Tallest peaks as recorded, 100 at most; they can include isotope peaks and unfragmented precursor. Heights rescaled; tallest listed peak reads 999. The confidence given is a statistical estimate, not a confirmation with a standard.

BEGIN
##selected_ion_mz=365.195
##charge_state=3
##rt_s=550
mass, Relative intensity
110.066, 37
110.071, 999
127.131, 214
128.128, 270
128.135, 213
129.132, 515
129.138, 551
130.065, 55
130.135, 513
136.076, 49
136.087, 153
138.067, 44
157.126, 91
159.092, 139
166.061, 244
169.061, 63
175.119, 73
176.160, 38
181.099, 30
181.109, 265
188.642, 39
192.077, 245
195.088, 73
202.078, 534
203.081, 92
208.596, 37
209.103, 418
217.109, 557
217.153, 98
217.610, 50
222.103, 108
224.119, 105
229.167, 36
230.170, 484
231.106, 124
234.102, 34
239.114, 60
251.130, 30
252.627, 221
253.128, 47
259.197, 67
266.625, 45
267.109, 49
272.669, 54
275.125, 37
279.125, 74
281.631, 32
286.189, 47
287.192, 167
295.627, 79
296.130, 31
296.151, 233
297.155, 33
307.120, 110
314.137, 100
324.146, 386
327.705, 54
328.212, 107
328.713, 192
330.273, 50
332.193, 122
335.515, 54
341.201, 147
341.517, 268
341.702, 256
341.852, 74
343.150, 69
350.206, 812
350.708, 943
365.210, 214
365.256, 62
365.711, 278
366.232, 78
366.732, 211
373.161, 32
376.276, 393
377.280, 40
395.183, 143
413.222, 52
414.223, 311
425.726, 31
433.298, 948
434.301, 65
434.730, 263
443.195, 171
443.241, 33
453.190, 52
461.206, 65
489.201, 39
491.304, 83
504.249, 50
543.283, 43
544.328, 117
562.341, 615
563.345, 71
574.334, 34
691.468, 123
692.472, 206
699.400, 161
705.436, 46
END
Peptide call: AHWHEGK(tmt)
Confidence in the match: 0.90
Close rivals: nothing close
Chemical formula: C47[13C]4H73N14[15N]O12; Intensity explained: 51%; Residues the ladder does not order: none
Ion assignments: y1 (376.276), y1++ (188.642), y2 (433.298), y2++ (217.153), y3 (562.341), y4 (699.400), y4++ (350.206), y5++ (443.241), y6+++ (341.517), b2 (209.103), b3 (395.183), b4++ (266.625), y3-H2O (544.328), y3-H2O++ (272.669), y4-H2O++ (341.201), y5-NH3++ (434.730), a2 (181.109), internal WHE (453.190), internal HWH (461.206), immonium H (110.071), immonium W (159.092), whole tag (230.170), reporter (127.131), reporter (128.128), reporter (128.135), reporter (129.132), reporter (129.138), reporter (130.135), y6+++ 13C (341.852), y1 13C (377.280), y2 13C (434.301), y3 13C (563.345)

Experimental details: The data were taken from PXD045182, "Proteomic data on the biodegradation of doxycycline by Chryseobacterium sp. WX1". The sample was prepared from Chryseobacterium sp. P567. Protease: trypsin. Fragmentation: HCD; instrument: Orbitrap Exploris 480.